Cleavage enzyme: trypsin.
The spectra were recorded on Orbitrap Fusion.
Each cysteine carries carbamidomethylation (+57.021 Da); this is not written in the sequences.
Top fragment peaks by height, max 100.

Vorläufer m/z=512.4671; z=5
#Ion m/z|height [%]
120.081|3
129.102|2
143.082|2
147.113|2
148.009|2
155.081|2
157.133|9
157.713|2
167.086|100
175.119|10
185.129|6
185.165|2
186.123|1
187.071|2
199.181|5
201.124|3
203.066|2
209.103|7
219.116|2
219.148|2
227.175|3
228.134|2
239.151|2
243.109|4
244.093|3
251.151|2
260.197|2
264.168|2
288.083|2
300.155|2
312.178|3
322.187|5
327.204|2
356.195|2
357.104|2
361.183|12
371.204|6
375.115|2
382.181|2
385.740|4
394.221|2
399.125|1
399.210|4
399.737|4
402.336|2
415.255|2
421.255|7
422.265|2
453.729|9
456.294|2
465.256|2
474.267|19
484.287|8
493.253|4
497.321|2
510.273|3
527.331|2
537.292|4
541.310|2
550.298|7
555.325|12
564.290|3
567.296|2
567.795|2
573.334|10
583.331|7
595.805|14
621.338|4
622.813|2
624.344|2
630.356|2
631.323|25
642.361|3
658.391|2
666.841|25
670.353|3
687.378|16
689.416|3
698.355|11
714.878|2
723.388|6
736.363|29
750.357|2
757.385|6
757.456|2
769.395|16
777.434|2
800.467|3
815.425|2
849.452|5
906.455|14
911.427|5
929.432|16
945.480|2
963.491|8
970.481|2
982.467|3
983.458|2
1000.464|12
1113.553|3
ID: VRDLASDGDALLAAGNLHADALSHR
Estimated confidence: 99%
Calculated mass: 2557.2997 Da; Precursor mass error: -0.2 ppm; Share of listed intensity explained: 43%; Order not shown by the fragments: V1-D3, G8-D9, A21-L22
Fragment assignments: {"120.081": "b2-NH3^2+", "175.119": "y1", "239.151": "b2-NH3", "243.109": "int AGN", "244.093": "int GDA", "288.083": "int DGD", "300.155": "int DLA", "312.178": "y2", "322.187": "int LHA", "356.195": "int AGNL", "371.204": "b3", "375.115": "int SDGD", "382.181": "y3-NH3", "399.210": "y3", "453.729": "y8^2+", "456.294": "a4", "484.287": "b4", "510.273": "y9^2+", "527.331": "a5", "555.325": "b5", "567.296": "y10^2+", "583.331": "y5", "595.805": "y11^2+", "622.813": "y12-NH3^2+", "624.344": "b6-H2O", "631.323": "y12^2+", "642.361": "b6", "666.841": "y13^2+", "698.355": "y6", "714.878": "y14-NH3^2+", "723.388": "y14^2+", "757.385": "b7", "769.395": "y7", "906.455": "y8", "911.427": "b9-H2O", "929.432": "b9", "982.467": "b10-H2O", "1000.464": "b10", "1113.553": "b11"}